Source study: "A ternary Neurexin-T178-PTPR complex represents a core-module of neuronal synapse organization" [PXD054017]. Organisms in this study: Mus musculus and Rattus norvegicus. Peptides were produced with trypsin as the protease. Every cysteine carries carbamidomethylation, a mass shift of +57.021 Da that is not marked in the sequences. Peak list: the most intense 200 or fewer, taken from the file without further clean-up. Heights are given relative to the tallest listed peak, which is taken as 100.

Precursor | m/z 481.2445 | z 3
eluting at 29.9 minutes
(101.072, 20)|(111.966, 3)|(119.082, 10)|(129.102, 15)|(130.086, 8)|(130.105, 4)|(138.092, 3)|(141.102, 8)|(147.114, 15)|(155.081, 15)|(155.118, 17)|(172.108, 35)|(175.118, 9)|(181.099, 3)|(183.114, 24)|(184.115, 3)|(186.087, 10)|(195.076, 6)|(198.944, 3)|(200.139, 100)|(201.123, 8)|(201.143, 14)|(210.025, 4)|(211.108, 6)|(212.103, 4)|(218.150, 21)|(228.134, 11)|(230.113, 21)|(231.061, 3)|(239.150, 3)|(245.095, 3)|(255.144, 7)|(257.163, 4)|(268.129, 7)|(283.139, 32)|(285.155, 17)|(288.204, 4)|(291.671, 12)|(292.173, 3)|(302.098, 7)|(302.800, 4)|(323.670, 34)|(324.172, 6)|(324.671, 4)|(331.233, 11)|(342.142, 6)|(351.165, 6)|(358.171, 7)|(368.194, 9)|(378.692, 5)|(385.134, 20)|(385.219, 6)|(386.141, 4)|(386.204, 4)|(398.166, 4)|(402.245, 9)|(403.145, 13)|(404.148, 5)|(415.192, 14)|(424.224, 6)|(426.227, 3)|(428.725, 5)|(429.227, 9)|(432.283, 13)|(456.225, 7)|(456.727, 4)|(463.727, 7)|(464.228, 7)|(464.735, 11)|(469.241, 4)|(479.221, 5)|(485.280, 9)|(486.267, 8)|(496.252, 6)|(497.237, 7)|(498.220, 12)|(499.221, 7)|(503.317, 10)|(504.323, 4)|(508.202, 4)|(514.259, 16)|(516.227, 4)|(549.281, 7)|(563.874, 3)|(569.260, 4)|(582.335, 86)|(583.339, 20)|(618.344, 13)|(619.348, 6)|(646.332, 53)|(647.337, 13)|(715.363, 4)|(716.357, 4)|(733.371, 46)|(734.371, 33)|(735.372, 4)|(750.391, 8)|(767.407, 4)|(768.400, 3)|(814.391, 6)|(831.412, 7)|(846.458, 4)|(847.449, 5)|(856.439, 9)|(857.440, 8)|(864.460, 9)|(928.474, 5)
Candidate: TQQGVPGQPM(ox)NLR - 0.99
Modifications: oxidation on M10; Monoisotopic mass: 1440.7143 Da; Precursor mass error: -1.9 ppm; Intensity explained: 40%; Precursor neutral mass: 1440.712 Da; Order taken from the database: T1-Q2, G7-Q8
Fragment matches: 101.072 is Q immonium, 175.118 is y1, 212.103 is b2-H2O, 230.113 is b2, 283.139 is PGQ internal, 285.155 is QGV internal, 288.204 is y2, 291.671 is y5-CH4SO(2+), 292.173 is y5-CH4SO(2+)+i, 323.670 is y5(2+), 324.172 is y5(2+)+i, 324.671 is y5(2+)+2i, 358.171 is b3, 385.219 is y3-NH3, 398.166 is b4-NH3, 402.245 is y3, 415.192 is b4, 456.225 is y8-NH3(2+), 456.727 is y8-NH3(2+)+i, 464.735 is y8(2+), 485.280 is y4-CH4SO, 486.267 is a5, 496.252 is b5-H2O, 497.237 is b5-NH3, 514.259 is b5, 549.281 is y4, 582.335 is y5-CH4SO, 583.339 is y5-CH4SO+i, 646.332 is y5, 647.337 is y5+i, 814.391 is y7-NH3, 831.412 is y7, 864.460 is y8-CH4SO
Likely co-fragmented peptide: NLDDATIAK/2 at m/z 480.75, with 147.114 is y1, 218.150 is y2, 228.134 is b2, 331.233 is y3, 432.283 is y4, 503.317 is y5, 618.344 is y6, 733.371 is y7, 846.458 is y8